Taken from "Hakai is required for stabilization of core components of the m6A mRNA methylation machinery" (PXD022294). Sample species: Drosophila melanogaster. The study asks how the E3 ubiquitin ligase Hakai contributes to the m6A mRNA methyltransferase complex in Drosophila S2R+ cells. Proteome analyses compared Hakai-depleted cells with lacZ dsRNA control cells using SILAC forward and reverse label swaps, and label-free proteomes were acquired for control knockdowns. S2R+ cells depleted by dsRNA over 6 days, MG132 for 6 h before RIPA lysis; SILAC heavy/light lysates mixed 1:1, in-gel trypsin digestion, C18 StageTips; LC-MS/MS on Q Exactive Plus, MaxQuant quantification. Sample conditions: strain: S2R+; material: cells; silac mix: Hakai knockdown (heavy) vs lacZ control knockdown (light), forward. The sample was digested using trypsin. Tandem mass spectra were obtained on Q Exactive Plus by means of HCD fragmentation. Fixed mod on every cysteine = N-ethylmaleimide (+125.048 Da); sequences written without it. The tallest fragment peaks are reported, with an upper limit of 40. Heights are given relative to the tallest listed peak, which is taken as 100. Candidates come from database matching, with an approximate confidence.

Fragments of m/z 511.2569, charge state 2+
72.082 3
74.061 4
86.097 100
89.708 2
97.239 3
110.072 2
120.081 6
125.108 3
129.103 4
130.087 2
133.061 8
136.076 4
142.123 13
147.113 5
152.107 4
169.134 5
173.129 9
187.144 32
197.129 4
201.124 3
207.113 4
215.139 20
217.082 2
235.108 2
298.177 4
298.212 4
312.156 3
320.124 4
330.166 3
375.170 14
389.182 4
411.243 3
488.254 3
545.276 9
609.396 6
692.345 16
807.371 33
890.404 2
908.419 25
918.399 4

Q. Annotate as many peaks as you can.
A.
y1 +K: 147.113
y2 +C: 375.170
y3 +L: 488.254
y4 +G: 545.276
y5 +F: 692.345
y6 +D: 807.371
y7 +T: 908.419
b2 +LT: 215.139
b3 +D: 330.166
y1-H2O: 129.103
y1-NH3: 130.087
y7-H2O: 890.404
b2-H2O: 197.129
b3-H2O: 312.156
a2: 187.144
int. TD: 217.082
int. DFG: 320.124
T immonium: 74.061
L/I immonium: 86.097
F immonium: 120.081

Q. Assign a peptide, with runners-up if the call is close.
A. LTDFGLCK (confidence 0.99)